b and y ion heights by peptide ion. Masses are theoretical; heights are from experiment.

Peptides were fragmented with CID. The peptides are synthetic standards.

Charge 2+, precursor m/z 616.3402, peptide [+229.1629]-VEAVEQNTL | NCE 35
233.150[20] = y2
329.239[20] = b1
347.193[10] = y3
458.281[20] = b2
475.251[20] = y4
529.318[20] = b3
604.294[60] = y5
628.387[100] = b4
757.429[40] = b5
885.488[40] = b6
903.442[10] = y8
999.531[50] = b7

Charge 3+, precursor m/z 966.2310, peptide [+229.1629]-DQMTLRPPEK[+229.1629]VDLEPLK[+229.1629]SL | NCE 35
345.197[9] = b1
458.289[1] = y6^2
473.256[5] = b2
487.768[3] = b6^2
572.345[2] = y8^2
576.392[9] = y3
604.296[4] = b3
649.342[6] = b9^2
689.476[3] = y4
705.344[7] = b4
786.529[54] = y5
800.508[15] = y10^2
818.428[7] = b5
827.971[6] = b10^2
865.029[5] = y11^2
877.505[13] = b11^2
913.556[31] = y12^2
915.571[14] = y6
935.019[100] = b12^2
974.529[11] = b6
991.561[10] = b13^2
1028.655[60] = y7
1040.133[4] = y14^2
1056.082[54] = b14^2
1071.582[1] = b7
1096.675[6] = y15^2
1104.609[3] = b15^2
1143.682[8] = y8
1147.198[13] = y16^2
1161.151[9] = b16^2
1168.635[1] = b8
1212.719[5] = y17^2
1242.751[5] = y9
1276.748[18] = y18^2
1297.677[8] = b9
1339.780[2] = b17^2
1600.009[4] = y10
1869.030[3] = b12
1923.157[2] = y13

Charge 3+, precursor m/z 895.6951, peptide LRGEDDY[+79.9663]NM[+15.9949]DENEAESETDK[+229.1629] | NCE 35
270.192[2] = b2
296.679[1] = y3^2
376.276[33] = y1
404.716[2] = y5^2
456.257[4] = b4
465.174[2] = b7^2
469.237[1] = y6^2
491.303[33] = y2
504.756[10] = y7^2
522.195[1] = b8^2
569.277[3] = y8^2
571.283[10] = b5
592.350[85] = y3
595.713[7] = b9^2
626.299[3] = y9^2
653.226[5] = b10^2
686.310[6] = b6
690.820[5] = y10^2
717.748[6] = b11^2
721.393[38] = y4
748.333[9] = y11^2
774.769[14] = b12^2
808.425[100] = y5
821.851[17] = y12^2
839.290[62] = b13^2
874.809[80] = b14^2
878.873[84] = y13^2
929.340[13] = b7
937.468[45] = y6
939.330[77] = b15^2
982.846[29] = b16^2
1000.388[3] = y14^2
1008.505[34] = y7
1043.383[4] = b8
1047.368[54] = b17^2
1057.901[7] = y15^2
1097.891[28] = b18^2
1115.414[5] = y16^2
1137.547[8] = y8
1155.405[29] = b19^2
1190.418[10] = b9
1208.447[4] = y18^2
1251.590[3] = y9
1305.445[10] = b10
1434.488[14] = b11
1548.531[3] = b12
1677.573[3] = b13
1748.611[2] = b14
1877.653[1] = b15

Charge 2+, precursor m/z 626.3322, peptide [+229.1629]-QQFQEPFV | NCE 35
265.155[4] = y2
358.229[2] = b1
362.207[58] = y3
486.287[3] = b2
491.250[12] = y4
633.356[5] = b3
761.414[17] = b4
766.377[1] = y6
890.457[100] = b5
894.436[2] = y7
1134.578[1] = b7